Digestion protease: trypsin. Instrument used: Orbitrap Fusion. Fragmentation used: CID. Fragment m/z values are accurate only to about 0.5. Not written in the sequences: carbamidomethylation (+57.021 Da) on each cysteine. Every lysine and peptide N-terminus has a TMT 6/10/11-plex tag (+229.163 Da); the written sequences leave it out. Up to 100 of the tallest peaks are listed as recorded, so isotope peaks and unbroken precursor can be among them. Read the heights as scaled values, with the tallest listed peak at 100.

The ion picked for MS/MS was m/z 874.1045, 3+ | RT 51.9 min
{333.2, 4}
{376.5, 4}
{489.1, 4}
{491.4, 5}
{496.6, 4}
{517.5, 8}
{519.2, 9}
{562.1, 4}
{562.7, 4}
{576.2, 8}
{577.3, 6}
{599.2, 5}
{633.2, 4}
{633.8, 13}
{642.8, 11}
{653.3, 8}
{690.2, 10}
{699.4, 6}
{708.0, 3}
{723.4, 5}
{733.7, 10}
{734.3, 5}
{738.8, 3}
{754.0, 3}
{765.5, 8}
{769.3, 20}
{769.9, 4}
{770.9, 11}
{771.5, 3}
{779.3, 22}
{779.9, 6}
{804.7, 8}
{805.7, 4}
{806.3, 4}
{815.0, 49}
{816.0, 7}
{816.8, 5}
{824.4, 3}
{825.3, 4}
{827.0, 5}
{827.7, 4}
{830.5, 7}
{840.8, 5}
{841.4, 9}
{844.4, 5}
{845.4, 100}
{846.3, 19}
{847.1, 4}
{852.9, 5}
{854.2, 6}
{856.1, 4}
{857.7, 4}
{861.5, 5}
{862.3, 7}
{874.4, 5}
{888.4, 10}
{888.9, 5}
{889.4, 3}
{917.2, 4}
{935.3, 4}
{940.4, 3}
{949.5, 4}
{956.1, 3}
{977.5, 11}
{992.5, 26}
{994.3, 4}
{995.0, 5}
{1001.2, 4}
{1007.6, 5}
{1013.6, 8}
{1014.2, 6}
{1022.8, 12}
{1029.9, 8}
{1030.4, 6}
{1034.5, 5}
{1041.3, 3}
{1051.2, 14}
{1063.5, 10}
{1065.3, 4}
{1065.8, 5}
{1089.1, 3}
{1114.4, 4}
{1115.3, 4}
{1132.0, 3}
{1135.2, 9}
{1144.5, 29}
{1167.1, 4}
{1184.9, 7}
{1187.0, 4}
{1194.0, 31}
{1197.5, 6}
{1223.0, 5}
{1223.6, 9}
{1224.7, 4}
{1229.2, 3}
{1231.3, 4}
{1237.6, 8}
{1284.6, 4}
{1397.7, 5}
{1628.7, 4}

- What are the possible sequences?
  HGDNPLNGYSICAFPDAADK
Assignment confidence: firm
Close rivals: none found

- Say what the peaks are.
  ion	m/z
y2	491.4
b10-H2O^2	633.8
b10^2	642.8
b4	653.3
b11^2	699.4
b12^2	779.3
b13^2	815.0
y6	845.4
y6 isotope	846.3
b14^2	888.4
b7	977.5
y7	992.5
b8	1034.5
y8	1063.5
y9	1223.6
y9 isotope	1224.7
b10	1284.6
b11	1397.7
b13	1628.7

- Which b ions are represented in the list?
  b4, b7, b8, b10, b11, b12, b13 and b14.

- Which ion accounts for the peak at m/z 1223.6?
  m/z 1223.6 = y9; the last 9 residues (CAFPDAADK), charge 1+.

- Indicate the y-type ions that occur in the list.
  y2, y6, y7, y8 and y9.